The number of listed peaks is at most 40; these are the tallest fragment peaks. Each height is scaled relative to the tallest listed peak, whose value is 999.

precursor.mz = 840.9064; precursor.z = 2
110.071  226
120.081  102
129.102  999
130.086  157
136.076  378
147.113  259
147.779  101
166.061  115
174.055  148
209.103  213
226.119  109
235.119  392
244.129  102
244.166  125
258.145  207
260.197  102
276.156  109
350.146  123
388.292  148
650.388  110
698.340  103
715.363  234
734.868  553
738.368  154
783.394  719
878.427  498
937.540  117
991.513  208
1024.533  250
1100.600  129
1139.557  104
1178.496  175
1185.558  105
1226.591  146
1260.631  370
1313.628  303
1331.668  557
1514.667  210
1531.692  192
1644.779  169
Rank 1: DPHAC(cam)YSTVFDKLK
Certainty: 0.99
PTMs: carbamidomethylation on C5; Chemical formula: C75H113N19O23S; Theoretical neutral mass: 1679.7977 Da; Error: +0.3 ppm; Neutral mass: 1679.798 Da; Residues whose order the peaks leave open: S7-V9
Fragment matches: [(129.10, "y1-H2O"), (783.39, "y13²⁺"), (1331.67, "y11"), (734.87, "y12²⁺"), (235.12, "int(PH)"), (136.08, "immonium Y"), (1260.63, "y10"), (147.11, "y1"), (110.07, "immonium H"), (209.10, "int(HA)"), (1178.50, "b10"), (130.09, "y1-NH3"), (388.29, "y3"), (1100.60, "y9"), (350.15, "b3"), (937.54, "y8"), (650.39, "y5"), (120.08, "immonium F"), (260.20, "y2"), (244.13, "int(DK)")]

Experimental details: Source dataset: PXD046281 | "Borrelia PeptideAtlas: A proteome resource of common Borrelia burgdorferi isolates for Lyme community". This one is from Borreliella burgdorferi. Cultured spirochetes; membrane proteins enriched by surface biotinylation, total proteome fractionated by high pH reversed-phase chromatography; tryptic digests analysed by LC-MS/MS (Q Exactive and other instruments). Recorded for this sample: run type: fraction series; strain: B31-5A4; extract: total proteome, high pH reversed-phase fractionation; fraction: fraction 13.